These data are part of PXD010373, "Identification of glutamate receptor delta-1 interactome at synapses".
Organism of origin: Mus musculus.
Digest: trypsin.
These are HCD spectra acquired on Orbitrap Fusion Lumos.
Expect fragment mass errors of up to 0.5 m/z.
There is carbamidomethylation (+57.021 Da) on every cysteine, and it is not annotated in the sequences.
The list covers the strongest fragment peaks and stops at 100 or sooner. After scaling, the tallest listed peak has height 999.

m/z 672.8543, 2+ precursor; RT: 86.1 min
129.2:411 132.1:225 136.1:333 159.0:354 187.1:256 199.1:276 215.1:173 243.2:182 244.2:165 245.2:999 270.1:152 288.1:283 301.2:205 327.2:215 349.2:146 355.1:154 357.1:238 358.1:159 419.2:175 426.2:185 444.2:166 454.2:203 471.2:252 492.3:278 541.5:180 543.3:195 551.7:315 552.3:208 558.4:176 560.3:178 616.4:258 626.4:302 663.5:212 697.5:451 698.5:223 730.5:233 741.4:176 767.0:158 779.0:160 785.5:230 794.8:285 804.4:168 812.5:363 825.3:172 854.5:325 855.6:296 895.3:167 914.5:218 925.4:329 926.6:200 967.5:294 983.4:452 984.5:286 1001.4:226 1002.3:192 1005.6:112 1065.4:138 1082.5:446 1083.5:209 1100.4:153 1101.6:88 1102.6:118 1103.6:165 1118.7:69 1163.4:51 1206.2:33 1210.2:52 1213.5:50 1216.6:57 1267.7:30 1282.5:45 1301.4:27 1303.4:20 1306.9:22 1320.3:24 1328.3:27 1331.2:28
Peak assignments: y1 132.1; y2 245.2; b3 301.2; b5-NH3 454.2; b5 471.2; b6 558.4; y5 560.3; b8 785.5; b9 914.5; b10-H2O 983.4; b10-H2O 13C 984.5; b10 1001.4; b11-H2O 1082.5; b11 1100.4; b11 13C 1101.6
ID: NGEGLSVQESVLL - 99%
Modified residues: none
Mass error: +0.6 ppm
Intensity explained: 27%
From protein: USP6 N-terminal-like protein (Usp6nl, Q80XC3)
Measured neutral mass: 1343.694 Da
Residues the ladder does not order: N1-E3, G4-L5, V7-Q8